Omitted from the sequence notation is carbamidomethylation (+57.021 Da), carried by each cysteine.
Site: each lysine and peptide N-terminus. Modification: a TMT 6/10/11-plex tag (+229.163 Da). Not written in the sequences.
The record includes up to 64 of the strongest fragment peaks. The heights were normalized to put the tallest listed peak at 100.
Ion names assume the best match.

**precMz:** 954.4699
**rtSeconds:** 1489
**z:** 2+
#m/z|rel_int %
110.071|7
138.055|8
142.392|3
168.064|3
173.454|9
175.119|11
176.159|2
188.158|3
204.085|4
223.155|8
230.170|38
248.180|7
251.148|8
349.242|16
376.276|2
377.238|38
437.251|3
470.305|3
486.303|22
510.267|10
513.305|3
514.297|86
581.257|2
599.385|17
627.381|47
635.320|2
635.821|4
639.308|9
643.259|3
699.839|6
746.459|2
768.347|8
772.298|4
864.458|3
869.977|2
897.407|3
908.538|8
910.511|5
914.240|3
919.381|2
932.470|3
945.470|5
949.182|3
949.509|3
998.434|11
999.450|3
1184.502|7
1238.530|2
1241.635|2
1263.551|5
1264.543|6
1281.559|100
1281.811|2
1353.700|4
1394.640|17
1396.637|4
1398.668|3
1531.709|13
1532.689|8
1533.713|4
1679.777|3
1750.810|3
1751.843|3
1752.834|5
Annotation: 110.07: imm H, 175.12: y1, 223.16: int. HL-CO, 230.17: whole tag, 251.15: int. HL, 349.24: a1, 377.24: b1, 486.30: a2, 510.27: y4, 514.30: b2, 599.39: a3, 627.38: b3, 635.32: b9^2, 639.31: y5, 643.26: int. PGETEE, 699.84: b10^2, 768.35: y6, 945.47: precursor-H2O^2, 998.43: y8, 1184.50: y10, 1263.55: y11-H2O, 1264.54: y11-NH3, 1281.56: y11, 1394.64: y12, 1398.67: b10, 1531.71: y13
Sequence: FHLPGETEEEFSTR (confidence 99%)
Mods: only the fixed ones; Molecular formula: C82[13C]4H127N20[15N]O28; Theoretical neutral mass: 1906.9264 Da; Share of listed intensity explained: 78%; Backbone bonds with an ion: 9 of 13; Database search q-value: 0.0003; Order not fixed by the main ion series: G5-E6, T7-E8, F11-T13

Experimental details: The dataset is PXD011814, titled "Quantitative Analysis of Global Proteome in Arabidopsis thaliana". The sample originates from Arabidopsis thaliana. Sample details: material: seedling. Proteins were subjected to digestion with trypsin. Fragmentation by HCD; spectra measured on Q Exactive.